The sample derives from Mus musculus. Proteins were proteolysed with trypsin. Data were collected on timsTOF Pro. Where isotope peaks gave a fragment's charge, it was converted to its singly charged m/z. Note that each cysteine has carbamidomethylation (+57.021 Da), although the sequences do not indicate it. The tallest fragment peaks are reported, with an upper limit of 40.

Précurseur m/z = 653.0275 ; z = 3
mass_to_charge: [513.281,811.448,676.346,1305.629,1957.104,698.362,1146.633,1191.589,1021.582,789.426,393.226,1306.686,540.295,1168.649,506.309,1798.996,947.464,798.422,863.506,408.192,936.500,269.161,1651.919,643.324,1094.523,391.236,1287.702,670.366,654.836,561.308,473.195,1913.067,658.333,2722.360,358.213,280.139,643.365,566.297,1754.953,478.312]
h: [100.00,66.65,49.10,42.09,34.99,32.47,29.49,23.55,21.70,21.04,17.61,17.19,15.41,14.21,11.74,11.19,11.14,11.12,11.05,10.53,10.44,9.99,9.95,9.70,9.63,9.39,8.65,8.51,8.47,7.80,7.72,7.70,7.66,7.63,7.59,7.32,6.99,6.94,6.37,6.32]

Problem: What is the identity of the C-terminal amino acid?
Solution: The residue is histidine (H).

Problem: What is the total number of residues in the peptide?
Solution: Residues: 17.

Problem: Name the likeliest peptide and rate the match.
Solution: SAFLAAHIPLFLYPFLH
Match confidence: almost certain, 99%

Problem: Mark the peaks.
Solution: 269.161 = y2, 280.139 = AAH internal, 358.213 = PLF internal, 393.226 = LAAH internal, 408.192 = YPF internal, 513.281 = y4, 561.308 = b6, 670.366 = a7, 676.346 = y5, 698.362 = b7, 789.426 = y6, 811.448 = b8, 936.500 = y7, 1021.582 = b10, 1146.633 = y9, 1168.649 = b11, 1651.919 = y14, 1798.996 = y15

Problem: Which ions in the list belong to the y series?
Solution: y2, y4, y5, y6, y7, y9, y14 and y15.

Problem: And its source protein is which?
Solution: CCR4-NOT transcription complex subunit 9 (Cnot9, Q9JKY0), residues 108 to 124.

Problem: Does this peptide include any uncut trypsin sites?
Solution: It has none.

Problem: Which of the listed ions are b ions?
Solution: b6, b7, b8, b10 and b11.